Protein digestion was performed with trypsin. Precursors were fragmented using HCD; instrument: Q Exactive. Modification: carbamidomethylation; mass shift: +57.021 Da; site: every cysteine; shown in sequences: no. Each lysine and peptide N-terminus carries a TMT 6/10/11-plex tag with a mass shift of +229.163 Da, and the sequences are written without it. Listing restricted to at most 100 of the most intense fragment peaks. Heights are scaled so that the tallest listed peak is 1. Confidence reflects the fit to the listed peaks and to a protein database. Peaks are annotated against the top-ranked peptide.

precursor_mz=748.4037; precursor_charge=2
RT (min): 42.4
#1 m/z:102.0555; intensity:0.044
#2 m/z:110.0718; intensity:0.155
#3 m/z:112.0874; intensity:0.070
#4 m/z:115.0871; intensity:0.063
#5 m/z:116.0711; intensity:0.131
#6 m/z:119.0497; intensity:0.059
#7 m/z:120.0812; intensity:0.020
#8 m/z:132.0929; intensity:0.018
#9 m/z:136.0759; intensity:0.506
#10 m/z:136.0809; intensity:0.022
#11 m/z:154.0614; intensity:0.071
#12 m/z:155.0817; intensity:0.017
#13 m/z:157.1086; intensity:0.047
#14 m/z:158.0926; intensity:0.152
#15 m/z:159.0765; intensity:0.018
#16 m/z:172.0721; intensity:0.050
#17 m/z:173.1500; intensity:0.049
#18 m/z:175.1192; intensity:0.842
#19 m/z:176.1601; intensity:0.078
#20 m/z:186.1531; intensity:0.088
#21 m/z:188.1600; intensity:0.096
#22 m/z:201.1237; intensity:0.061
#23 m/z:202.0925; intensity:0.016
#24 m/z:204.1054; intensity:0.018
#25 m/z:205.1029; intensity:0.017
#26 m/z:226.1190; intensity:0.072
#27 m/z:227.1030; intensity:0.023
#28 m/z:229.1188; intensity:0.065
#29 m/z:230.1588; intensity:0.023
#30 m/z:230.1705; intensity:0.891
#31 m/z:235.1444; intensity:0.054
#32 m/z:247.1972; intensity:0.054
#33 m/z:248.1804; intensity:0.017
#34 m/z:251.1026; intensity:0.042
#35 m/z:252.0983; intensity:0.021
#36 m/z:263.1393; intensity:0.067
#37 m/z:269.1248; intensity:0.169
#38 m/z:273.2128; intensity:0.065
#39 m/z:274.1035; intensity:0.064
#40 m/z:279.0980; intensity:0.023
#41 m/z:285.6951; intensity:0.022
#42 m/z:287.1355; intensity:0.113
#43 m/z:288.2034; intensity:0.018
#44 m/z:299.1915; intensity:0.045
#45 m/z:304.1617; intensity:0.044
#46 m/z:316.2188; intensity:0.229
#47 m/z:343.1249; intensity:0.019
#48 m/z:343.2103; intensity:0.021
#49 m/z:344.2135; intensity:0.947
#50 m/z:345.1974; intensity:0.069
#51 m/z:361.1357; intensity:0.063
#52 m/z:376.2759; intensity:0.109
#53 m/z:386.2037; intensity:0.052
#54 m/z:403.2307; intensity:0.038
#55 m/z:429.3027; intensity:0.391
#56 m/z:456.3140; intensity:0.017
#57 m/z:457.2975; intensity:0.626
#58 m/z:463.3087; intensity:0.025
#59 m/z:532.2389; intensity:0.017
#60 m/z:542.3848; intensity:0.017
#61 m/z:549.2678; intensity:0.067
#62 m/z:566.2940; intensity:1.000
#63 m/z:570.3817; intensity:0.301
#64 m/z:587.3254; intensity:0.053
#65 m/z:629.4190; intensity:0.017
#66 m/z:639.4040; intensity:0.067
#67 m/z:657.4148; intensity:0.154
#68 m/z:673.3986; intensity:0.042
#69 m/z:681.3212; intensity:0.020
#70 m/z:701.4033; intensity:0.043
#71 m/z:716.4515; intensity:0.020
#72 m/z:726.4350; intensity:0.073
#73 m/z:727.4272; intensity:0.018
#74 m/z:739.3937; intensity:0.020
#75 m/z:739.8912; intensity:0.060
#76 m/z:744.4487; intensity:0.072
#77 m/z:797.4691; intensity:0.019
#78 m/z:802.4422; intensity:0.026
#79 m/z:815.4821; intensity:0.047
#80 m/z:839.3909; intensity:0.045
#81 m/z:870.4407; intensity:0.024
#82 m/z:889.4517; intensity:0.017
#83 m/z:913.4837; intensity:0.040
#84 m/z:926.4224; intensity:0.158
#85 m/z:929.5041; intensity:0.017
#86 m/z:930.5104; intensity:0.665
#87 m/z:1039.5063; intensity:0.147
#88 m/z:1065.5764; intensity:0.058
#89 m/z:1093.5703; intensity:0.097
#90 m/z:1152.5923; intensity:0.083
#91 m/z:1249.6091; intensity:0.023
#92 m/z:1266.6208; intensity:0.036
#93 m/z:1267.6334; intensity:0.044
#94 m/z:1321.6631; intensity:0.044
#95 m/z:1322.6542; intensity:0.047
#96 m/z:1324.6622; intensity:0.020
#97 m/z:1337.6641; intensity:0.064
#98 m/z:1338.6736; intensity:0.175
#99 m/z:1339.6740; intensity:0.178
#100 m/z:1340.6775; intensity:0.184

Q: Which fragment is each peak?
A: 175.1192: y1, 304.1617: y2, 403.2307: y3, 566.2940: y4, 681.3212: y5, 839.3909: y7, 926.4224: y8, 1039.5063: y9, 1152.5923: y10, 344.2135: b1, 457.2975: b2, 570.3817: b3, 657.4148: b4, 744.4487: b5, 815.4821: b6, 930.5104: b7, 1093.5703: b8, 157.1086: y1-H2O, 158.0926: y1-NH3, 287.1355: y2-NH3, 386.2037: y3-NH3, 549.2678: y4-NH3, 639.4040: b4-H2O, 726.4350: b5-H2O, 797.4691: b6-H2O, 913.4837: b7-NH3, 316.2188: a1, 429.3027: a2, 542.3848: a3, 629.4190: a4, 716.4515: a5, 1065.5764: a8, 739.3937: precursor-H2O^2+, 739.8912: precursor-NH3^2+, 159.0765: SA internal, 201.1237: LS internal, 229.1188: VE internal, 235.1444: YV-CO internal, 251.1026: DY-CO internal, 263.1393: YV internal, 274.1035: SAD internal, 279.0980: DY internal, 361.1357: SSAD internal, 102.0555: Imm-E, 112.0874: Imm-R-NH3, 136.0759: Imm-Y, 230.1705: tag ion

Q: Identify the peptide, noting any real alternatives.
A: NILSSADYVER
Match probability: 99%

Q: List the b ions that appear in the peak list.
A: b1, b2, b3, b4, b5, b6, b7 and b8.